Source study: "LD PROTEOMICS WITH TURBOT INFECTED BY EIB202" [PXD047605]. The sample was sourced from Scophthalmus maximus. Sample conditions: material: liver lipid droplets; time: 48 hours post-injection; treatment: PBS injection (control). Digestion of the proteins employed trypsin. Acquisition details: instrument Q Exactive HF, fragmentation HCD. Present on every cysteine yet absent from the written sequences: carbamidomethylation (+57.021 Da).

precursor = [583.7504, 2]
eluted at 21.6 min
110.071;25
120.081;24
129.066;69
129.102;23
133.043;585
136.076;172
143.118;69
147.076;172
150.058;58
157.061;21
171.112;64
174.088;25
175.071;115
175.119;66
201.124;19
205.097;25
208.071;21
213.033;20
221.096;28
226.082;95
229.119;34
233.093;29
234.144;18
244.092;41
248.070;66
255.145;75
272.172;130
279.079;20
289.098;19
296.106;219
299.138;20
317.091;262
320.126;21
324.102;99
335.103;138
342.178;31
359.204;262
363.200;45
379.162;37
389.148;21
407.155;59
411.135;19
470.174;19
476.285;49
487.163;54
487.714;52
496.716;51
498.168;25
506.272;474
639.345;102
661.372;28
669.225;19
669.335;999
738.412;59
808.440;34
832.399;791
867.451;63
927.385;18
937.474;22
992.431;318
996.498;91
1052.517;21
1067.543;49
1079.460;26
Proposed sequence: SSCYYFSPR [0.99]
Molecular formula: C52H71N13O16S
Monoisotopic mass: 1165.4862 Da
Precursor error: +0.0 ppm
Bond coverage: 8 of 8
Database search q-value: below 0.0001
Measured neutral mass: 1165.486 Da
Peak assignments:
y5 669.34
y6 832.40
C(cam) immonium 133.04
y4 506.27
y7 992.43
y3 359.20
b3-H2O 317.09
internal-CY-CO 296.11
a2 147.08
Y immonium 136.08
b3 335.10
y2 272.17
b2 175.07
internal-CY 324.10
y2-NH3 255.15
y1 175.12
internal-SC 248.07
internal-CYY 487.16
y7-H2O++ 487.71
y7++ 496.72
y3-NH3 342.18
y8 1079.46
b4 498.17
F immonium 120.08
b2-H2O 157.06
a4 470.17
internal-SCY 411.14
Probable second peptide in the scan: VAEEVYLSTR [z=2] - b2 171.11, y3 363.20, y4 476.29, y5 639.35, y6 738.41, y7 867.45, y8 996.50, y9 1067.54